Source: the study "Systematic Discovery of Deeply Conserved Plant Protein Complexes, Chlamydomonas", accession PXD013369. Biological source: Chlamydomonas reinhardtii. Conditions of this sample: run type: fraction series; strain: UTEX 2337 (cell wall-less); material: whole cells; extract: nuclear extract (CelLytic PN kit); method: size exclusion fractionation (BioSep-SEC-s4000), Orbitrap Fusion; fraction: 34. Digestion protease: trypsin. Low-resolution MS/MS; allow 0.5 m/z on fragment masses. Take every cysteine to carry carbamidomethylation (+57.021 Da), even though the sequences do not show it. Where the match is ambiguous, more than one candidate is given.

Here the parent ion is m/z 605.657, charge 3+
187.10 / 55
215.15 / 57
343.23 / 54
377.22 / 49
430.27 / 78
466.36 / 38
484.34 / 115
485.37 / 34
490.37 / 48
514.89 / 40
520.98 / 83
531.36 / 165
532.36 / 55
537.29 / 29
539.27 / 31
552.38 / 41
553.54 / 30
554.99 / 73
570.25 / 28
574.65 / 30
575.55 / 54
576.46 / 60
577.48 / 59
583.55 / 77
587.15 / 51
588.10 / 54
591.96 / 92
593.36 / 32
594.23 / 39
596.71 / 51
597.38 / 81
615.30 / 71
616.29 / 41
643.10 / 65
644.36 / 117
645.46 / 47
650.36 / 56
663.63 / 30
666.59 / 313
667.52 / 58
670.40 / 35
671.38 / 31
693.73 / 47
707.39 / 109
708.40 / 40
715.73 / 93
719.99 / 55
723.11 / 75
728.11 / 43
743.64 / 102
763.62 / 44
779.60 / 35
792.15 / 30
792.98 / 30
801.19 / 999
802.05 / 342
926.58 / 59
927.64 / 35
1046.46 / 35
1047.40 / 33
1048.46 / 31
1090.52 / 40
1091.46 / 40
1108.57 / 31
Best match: GTVLLMPN[+0.9840]GSSIITSAPR
Assignment confidence: probable
Competing matches: none
Mods: deamidation on N8 | Elemental formula: C78H135N21O26S | Explained intensity: 28% | Organism: Chlamydomonas reinhardtii
Peak labels:
343.23	y3
430.27	y4
484.34	b5
485.37	b5 iso1
520.98	b11-H2O++
531.36	y5
532.36	y5 iso1
552.38	y11++
591.96	y12-H2O++
597.38	b6-H2O
615.30	b6
644.36	y6
645.46	y6 iso1
666.59	y13++
779.60	y15++